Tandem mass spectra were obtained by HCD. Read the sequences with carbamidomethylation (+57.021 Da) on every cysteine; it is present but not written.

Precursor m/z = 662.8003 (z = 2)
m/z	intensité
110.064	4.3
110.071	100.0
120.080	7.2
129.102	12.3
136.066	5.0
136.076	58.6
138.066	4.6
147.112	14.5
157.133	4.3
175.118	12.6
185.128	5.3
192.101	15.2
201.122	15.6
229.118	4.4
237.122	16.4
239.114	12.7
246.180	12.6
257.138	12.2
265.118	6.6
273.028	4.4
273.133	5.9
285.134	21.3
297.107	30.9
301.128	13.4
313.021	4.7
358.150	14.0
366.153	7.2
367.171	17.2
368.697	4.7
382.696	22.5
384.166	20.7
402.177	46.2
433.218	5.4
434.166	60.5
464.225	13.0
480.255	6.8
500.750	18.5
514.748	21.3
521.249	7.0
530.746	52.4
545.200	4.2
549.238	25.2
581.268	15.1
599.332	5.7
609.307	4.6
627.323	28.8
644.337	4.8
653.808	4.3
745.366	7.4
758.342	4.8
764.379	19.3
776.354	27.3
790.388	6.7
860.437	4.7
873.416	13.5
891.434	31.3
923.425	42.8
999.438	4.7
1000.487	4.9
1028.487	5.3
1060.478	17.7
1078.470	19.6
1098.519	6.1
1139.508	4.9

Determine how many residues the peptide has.
10 residues long.

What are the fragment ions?
297.107 (y2), 434.166 (y3), 776.354 (y6), 923.425 (y7), 1060.478 (y8), 530.746 (y8 2+), 581.268 (y9 2+), 265.118 (b2), 402.177 (b3), 549.238 (b4), 891.434 (b7), 1028.487 (b8), 514.748 (b8 2+), 545.200 (y4-NH3), 758.342 (y6-H2O), 384.166 (b3-H2O), 745.366 (b6-H2O), 873.416 (b7-H2O), 237.122 (a2), 521.249 (a4), 239.114 (TH internal), 257.138 (HF-CO internal), 273.133 (HY-CO internal), 285.134 (HF internal), 301.128 (HY internal), 367.171 (TQH internal), 480.255 (LTQH internal), 110.071 (Imm-H), 120.080 (Imm-F), 136.076 (Imm-Y)

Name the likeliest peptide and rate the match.
YTHFLTQHYD
Reliability: near certain

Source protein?
Angiogenin (ANG, P03950), residues 30 to 39.

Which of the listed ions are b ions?
b2, b3, b4, b7 and b8.